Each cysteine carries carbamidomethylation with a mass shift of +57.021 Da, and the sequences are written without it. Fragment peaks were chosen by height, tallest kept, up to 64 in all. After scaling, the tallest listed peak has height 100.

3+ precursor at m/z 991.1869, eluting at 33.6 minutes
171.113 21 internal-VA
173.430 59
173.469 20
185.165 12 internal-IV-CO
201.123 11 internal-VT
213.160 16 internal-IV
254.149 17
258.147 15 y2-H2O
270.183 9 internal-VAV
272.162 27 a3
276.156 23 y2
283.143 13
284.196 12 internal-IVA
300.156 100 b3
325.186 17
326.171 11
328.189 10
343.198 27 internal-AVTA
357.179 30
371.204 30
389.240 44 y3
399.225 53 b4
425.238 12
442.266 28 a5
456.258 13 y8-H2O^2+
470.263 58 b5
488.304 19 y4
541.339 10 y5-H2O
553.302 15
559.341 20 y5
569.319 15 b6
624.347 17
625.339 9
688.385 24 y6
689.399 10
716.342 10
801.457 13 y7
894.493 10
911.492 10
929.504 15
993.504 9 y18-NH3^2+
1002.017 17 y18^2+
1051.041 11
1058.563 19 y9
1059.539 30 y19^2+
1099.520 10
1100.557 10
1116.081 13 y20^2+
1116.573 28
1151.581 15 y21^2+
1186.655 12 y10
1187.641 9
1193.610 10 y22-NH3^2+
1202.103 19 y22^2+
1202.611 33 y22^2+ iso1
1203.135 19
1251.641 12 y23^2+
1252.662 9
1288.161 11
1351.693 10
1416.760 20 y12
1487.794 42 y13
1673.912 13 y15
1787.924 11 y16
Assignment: ADIVAVTAIDSQNSVATEKEQIEAVLEK, 99%
PTMs: none | Chemical formula: C127H215N33O48 | Calculated monoisotopic mass: 2970.5397 Da | Bond coverage: 20 of 27 | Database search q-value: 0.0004 | Protein match: D-galactose/methyl-galactoside binding periplasmic protein MglB (mglB, D5RD12) | Taxon: Fusobacterium nucleatum | Order taken from the database: A1-I3, S11-Q12, S14-V15, T17-E18, E20-Q21, E27-K28

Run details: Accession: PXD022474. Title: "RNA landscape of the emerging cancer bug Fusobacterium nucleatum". Sample from Fusobacterium nucleatum subsp. nucleatum ATCC 23726. The sample was digested using trypsin. Peptides were fragmented with HCD and the spectra were recorded on Orbitrap Fusion.